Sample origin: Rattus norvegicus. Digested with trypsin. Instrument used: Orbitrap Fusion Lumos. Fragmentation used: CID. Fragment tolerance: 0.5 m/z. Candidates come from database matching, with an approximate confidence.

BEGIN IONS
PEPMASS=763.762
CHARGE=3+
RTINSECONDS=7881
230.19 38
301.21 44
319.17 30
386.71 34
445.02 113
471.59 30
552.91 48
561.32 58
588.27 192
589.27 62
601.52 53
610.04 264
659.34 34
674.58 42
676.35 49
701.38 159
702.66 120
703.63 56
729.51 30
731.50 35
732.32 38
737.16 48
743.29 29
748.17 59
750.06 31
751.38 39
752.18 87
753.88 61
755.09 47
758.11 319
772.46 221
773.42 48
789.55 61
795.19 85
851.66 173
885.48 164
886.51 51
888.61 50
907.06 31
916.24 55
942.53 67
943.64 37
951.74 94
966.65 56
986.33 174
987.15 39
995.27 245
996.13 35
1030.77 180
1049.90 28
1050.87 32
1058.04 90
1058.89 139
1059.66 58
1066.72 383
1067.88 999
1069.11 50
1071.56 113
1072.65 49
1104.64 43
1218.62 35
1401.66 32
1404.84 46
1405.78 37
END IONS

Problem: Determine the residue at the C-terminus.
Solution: Arginine, symbol R.

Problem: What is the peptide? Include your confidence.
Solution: (tmt)-ASAELALGENSEVLK(tmt)SGR (prob. 0.99)

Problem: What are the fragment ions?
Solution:
m/z 319.17: y_3
m/z 676.35: y_4
m/z 789.55: y_5
m/z 888.61: y_6
m/z 445.02: y_6^2
m/z 1104.64: y_8
m/z 552.91: y_8^2
m/z 1218.62: y_9
m/z 610.04: y_9^2
m/z 674.58: y_10^2
m/z 1404.84: y_11
m/z 702.66: y_11^2
m/z 795.19: y_13^2
m/z 851.66: y_14^2
m/z 951.74: y_16^2
m/z 995.27: y_17^2
m/z 301.21: b_1
m/z 588.27: b_4
m/z 772.46: b_6
m/z 885.48: b_7
m/z 942.53: b_8
m/z 1071.56: b_9
m/z 1401.66: b_12
m/z 986.33: b_15^2
m/z 1058.04: b_17^2
m/z 659.34: y_4-NH3
m/z 701.38: b_5 or b_12^2
m/z 758.11: precursor-H2O^3
m/z 589.27: b_4 iso1
m/z 773.42: b_6 iso1
m/z 886.51: b_7 iso1
m/z 943.64: b_8 iso1
m/z 1072.65: b_9 iso1
m/z 1405.78: y_11 iso1

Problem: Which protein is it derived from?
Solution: Aspartate aminotransferase, mitochondrial (Got2, P00507), residues 108 to 125; it is shared, with other genes numbering 1.

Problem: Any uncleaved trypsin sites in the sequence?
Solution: Number missed: 1, directly after K15.

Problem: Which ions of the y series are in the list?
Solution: y3, y4, y5, y6, y8, y9, y10, y11, y13, y14, y16 and y17.

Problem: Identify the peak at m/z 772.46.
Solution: It is b_6 at m/z 772.46: the first 6 residues (ASAELA), charge 1+.